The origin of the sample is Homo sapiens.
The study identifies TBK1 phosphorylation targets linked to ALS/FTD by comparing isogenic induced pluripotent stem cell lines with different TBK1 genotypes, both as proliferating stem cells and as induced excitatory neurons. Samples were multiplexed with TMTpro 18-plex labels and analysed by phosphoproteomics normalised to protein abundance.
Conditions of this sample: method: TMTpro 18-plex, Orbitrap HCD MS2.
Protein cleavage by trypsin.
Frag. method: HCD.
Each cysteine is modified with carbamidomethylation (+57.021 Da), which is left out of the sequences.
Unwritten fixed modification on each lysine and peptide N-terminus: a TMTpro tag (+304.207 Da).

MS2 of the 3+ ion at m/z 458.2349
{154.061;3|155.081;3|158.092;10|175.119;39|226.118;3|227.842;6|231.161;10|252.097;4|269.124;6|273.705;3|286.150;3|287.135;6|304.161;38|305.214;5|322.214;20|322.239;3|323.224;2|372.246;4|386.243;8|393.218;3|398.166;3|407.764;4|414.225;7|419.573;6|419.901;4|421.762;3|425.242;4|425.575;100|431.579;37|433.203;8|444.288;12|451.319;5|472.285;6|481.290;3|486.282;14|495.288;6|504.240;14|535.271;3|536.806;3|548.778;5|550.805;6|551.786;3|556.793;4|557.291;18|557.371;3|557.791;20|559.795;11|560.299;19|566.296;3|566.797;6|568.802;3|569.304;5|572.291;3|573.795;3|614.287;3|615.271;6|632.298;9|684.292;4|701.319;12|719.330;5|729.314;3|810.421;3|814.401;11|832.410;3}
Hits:
#1 RLS[Phospho]QAEER: 0.99
Modifications: phosphorylation on S3; Formula: C47[13C]7H95N16[15N]2O21P; Calculated monoisotopic mass: 1371.6832 Da; Error: -0.3 ppm; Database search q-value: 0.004; Neutral mass: 1371.683 Da
Peak annotations:
y1-NH3: 158.092
y1: 175.119
b1++: 231.161
y2-H2O: 286.150
y2-NH3: 287.135
y2: 304.161
cleaved tag: 305.214
b3-H3PO4++: 322.214
b4-H3PO4++: 386.243
b5-H3PO4++: 421.762
precursor-H3PO4+++: 425.575
y3: 433.203
b6-H3PO4++: 486.282
y4: 504.240
b6++: 535.271
b7-H3PO4++: 550.805
b2-NH3: 557.371
y5-H2O: 614.287
y5-NH3: 615.271
y5: 632.298
y6-H3PO4: 701.319
y7-H3PO4: 814.401